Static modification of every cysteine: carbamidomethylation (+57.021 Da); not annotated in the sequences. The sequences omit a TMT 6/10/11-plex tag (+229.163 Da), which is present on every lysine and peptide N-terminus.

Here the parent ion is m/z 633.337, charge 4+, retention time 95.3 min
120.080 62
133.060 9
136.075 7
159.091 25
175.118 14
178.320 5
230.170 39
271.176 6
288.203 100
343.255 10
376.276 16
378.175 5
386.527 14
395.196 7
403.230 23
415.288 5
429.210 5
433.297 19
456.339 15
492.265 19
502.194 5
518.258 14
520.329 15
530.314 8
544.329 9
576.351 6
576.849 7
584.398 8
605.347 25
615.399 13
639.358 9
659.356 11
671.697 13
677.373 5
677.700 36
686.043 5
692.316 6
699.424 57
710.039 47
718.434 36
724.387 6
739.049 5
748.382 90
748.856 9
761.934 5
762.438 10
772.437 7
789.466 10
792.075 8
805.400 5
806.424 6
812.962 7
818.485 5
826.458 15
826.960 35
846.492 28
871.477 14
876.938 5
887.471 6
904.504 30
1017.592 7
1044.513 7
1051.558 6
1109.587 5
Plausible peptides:
1. FDLLWLIQDRPDRDN[Deamidated]DLR 0.99
Modifications: deamidation on N15; Chemical formula: C110[13C]4H177N30[15N]O34; Calculated monoisotopic mass: 2529.3179 Da; Share of listed intensity explained: 53%; Bond coverage: 10 of 17; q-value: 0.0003; Protein: DNA replication licensing factor MCM7 (MCM7, P33993); Protein positions: 515-532; Organism: Homo sapiens; Order not fixed by the main ion series: F1-D2, W5-L6, I7-D9, R10-D12, R13-D14
Ion assignments:
288.20	y2
748.38	b16³⁺
120.08	imm F
710.04	b15³⁺
230.17	cleaved tag
718.43	b4
605.35	b3
159.09	imm W
403.23	y3
492.27	b2
871.48	b12²⁺
386.53	y9³⁺
175.12	y1
518.26	y4
671.70	b14³⁺
748.86	y12-NH3²⁺
1017.59	b6
395.20	y6²⁺
692.32	y11-NH3²⁺
271.18	y2-NH3
805.40	y13-NH3²⁺

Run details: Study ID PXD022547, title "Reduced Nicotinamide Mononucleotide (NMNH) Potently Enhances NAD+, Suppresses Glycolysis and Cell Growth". Derived from Homo sapiens. The sample: material: cultured cells. The digest was prepared with trypsin. Instrument and fragmentation method: Orbitrap Fusion Lumos, HCD.